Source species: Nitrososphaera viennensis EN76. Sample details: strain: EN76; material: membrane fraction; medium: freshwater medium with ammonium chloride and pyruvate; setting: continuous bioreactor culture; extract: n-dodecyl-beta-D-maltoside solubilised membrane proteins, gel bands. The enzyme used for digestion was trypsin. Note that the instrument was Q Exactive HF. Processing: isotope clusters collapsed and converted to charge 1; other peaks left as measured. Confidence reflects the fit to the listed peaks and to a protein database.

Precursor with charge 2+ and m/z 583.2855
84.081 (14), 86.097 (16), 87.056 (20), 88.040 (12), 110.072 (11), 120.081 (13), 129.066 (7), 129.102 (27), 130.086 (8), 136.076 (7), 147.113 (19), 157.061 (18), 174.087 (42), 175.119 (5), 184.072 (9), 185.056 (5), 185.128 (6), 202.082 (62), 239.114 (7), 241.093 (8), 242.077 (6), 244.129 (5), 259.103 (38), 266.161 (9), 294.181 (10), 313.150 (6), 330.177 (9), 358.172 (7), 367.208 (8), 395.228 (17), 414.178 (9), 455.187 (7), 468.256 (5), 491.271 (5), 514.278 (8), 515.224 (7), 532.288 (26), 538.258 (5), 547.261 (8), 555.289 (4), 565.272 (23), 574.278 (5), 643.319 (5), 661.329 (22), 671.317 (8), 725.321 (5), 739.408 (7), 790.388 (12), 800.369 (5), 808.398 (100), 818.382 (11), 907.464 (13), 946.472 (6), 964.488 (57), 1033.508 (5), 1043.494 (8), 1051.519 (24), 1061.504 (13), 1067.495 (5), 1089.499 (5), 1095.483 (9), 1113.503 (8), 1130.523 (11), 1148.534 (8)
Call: NSGVFEHTFK
Posterior probability: 99%
Calculated monoisotopic mass: 1164.5564 Da | Precursor mass error: +0.1 ppm | Intensity explained: 72% | Bonds covered: 9 of 9 | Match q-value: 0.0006 | Precursor neutral mass: 1164.556 Da | Peptide ends: one end was not made by the enzyme | Order not shown by the fragments: none
Fragment ions:
808.398 → y6
202.082 → b2
964.488 → y8
174.087 → a2
259.103 → b3
129.102 → y1-H2O
532.288 → y4
1051.519 → y9
661.329 → y5
87.056 → a1
147.113 → y1
395.228 → y3
84.081 → Imm-K-NH3
120.081 → Imm-F
907.464 → y7
790.388 → y6-H2O
110.072 → Imm-H
294.181 → y2
330.177 → a4
414.178 → int. FEH
184.072 → b2-H2O
130.086 → y1-NH3
514.278 → y4-H2O
241.093 → b3-H2O
515.224 → int. FEHT
358.172 → b4
239.114 → int. HT
242.077 → b3-NH3
946.472 → y8-H2O
643.319 → y5-H2O
244.129 → int. SGV
1033.508 → y9-H2O
185.056 → b2-NH3
574.278 → precursor-H2O^2+